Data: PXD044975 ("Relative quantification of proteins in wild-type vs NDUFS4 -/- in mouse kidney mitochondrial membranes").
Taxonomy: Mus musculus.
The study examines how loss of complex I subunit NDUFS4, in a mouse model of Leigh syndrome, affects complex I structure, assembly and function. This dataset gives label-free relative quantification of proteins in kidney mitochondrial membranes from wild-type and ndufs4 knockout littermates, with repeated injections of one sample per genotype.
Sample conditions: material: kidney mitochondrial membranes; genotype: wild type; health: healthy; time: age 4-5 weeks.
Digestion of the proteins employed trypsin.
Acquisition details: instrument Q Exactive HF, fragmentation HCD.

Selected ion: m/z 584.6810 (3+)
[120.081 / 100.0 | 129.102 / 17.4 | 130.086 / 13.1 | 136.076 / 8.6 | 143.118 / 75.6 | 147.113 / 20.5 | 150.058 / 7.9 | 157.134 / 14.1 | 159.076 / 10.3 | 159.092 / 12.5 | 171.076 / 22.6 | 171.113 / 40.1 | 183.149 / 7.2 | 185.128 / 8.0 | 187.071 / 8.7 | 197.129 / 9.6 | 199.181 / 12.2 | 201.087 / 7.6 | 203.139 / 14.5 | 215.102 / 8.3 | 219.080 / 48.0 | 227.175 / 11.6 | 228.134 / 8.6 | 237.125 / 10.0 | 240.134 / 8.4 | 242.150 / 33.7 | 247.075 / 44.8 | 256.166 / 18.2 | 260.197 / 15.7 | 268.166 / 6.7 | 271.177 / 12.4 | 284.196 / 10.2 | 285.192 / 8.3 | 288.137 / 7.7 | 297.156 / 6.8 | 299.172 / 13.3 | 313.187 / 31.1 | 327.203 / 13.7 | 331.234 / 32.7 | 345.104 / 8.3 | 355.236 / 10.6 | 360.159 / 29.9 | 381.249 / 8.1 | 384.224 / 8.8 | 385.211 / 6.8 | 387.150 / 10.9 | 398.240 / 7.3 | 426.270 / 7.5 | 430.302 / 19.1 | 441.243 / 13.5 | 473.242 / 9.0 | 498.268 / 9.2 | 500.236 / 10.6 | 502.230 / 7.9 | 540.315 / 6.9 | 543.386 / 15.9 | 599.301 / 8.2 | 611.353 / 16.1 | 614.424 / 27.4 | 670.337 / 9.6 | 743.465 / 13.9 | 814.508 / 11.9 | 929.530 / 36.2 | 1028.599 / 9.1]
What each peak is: 129.102 [y1-H2O], 130.086 [y1-NH3], 143.118 [a2], 147.113 [y1], 171.113 [b2], 228.134 [internal-GGL], 242.150 [b3], 256.166 [internal-AAI], 260.197 [y2], 284.196 [internal-ALV], 285.192 [a4], 299.172 [internal-IAGG], 313.187 [b4], 327.203 [internal-AAIA], 331.234 [y3], 355.236 [internal-VAAI], 385.211 [internal-GLVD], 387.150 [internal-DAEA], 426.270 [b5], 430.302 [y4], 543.386 [y5], 611.353 [b8], 614.424 [y6], 743.465 [y7], 814.508 [y8], 929.530 [y9], 1028.599 [y10]
Potential peptides:
  AVAAIAGGLVDAEALVALK | 0.99
Chemical formula: C79H138N20O24
Precursor mass error: +1.1 ppm
Explained intensity: 50%
Cleavages seen: 15 of 18
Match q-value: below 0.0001
Protein: NADH-ubiquinone oxidoreductase 75 kDa subunit, mitochondrial (Ndufs1, Q91VD9)
Residues: 337-355
Specificity: one end was not made by the enzyme